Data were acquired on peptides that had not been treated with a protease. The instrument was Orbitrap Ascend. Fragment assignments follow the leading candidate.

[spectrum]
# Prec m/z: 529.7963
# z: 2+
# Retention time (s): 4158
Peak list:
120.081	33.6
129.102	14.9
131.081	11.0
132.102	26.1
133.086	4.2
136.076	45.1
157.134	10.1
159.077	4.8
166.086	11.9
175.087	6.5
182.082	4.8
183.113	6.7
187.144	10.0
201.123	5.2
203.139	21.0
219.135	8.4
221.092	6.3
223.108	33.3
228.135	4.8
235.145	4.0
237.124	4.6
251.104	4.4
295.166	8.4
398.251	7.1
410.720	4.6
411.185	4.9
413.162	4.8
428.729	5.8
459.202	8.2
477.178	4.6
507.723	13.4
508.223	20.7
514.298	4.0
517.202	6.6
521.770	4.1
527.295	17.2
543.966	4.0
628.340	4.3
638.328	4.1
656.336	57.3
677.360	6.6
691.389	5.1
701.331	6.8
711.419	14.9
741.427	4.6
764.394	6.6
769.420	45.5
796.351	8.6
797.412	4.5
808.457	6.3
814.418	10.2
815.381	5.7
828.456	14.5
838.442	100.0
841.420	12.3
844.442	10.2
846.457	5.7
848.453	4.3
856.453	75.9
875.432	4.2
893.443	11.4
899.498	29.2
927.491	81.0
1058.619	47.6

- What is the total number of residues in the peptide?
  Residue count: 9.

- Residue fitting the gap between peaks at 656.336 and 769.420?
  The residue matching the gap of 113.084 is leucine or isoleucine (L/I), residue mass 113.084.

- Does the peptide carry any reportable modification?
  Negative.

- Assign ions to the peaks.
  b7-H2O: 838.442
b8: 927.491
b7: 856.453
b5: 656.336
b6: 769.420
a8: 899.498
y1: 132.102
y2: 203.139
b4: 527.295
a7: 828.456
int(SA-CO): 131.081
b3: 398.251
int(LS-H2O): 183.113
b7++: 428.729
int(LS): 201.123
int(SA): 159.077
a6: 741.427
a5: 628.340
b5-H2O: 638.328

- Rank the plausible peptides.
  RIQEELSAL (0.99)